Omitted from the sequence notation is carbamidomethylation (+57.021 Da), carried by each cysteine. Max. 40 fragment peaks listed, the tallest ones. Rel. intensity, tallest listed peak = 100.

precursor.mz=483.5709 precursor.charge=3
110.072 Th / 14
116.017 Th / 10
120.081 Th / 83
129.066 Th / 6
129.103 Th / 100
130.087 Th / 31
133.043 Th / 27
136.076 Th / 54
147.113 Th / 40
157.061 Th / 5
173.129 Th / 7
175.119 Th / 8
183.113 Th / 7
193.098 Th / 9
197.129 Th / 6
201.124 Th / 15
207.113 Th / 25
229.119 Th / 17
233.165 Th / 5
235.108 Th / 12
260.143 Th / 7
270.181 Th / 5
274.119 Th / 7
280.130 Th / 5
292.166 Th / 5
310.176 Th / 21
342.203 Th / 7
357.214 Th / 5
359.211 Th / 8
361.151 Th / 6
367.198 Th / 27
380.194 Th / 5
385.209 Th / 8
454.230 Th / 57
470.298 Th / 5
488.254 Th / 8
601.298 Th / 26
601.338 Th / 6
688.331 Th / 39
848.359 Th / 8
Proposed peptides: {"MKVELCSFSGYK": 0.99}
Modified residues: only the fixed ones; Mass error: +4.8 ppm; Intensity explained: 85%; Cleavages seen: 10 of 11; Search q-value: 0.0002; Protein: Large ribosomal subunit protein eL24 (Rpl24, Q8BP67); Position in protein: 1-12; Protein's organism: Mus musculus; Measured neutral mass: 1447.691 Da; Order not fixed by the main ion series: M1-K2
Annotated peaks:
ion	m/z
y1	147.113
y2	310.176
y3	367.198
y4	454.230
y5	601.298
y6	688.331
y7	848.359
b2	260.143
b3	359.211
b4	488.254
b5	601.338
y1-18	129.103
y1-17	130.087
b5-18(2+)	292.166
internal-VE-28	201.124
internal-SF-28	207.113
internal-VE	229.119
internal-SF	235.108
internal-VEL	342.203
internal-KVE	357.214
internal-KVEL	470.298
Imm-F	120.081
Imm-C(cam)	133.043
Imm-Y	136.076

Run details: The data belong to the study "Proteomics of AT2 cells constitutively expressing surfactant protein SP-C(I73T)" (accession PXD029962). Sample organism: Mus musculus. Experimental condition: strain: C57BL/6J; material: isolated lung alveolar type 2 cells; genotype: Sftpc I73T knock-in with Emc3 deletion in AT2 cells (I73T/CreERT;Emc3 flox/flox). Cleaved with trypsin. MS instrument: Q Exactive HF | fragmentation: HCD.